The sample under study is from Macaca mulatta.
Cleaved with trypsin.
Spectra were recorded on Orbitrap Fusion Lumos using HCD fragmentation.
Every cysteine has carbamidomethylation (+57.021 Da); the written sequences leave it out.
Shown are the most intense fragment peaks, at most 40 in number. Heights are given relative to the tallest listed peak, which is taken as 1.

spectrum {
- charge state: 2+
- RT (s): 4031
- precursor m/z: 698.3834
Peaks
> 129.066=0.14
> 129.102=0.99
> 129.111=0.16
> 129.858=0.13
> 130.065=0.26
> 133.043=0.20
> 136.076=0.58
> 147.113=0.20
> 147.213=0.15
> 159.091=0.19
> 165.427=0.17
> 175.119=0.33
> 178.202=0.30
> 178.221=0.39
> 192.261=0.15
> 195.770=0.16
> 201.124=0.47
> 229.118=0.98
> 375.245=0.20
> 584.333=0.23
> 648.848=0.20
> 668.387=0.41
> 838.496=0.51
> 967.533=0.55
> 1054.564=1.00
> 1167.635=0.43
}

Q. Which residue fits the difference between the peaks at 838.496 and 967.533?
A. The separation is 129.037, consistent with glutamate (E) at residue mass 129.043.

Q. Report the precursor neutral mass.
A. 1394.752 Da, i.e. (m/z − 1.00728) × 2.

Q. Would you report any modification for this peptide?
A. None to report.

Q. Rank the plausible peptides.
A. VEISEGLGHVSLR
Confidence: high

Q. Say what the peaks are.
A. {"175.12": "y1", "201.12": "a2", "229.12": "b2", "584.33": "y11 2+", "648.85": "y12 2+", "668.39": "y6", "838.50": "y8", "967.53": "y9", "1054.56": "y10", "1167.64": "y11"}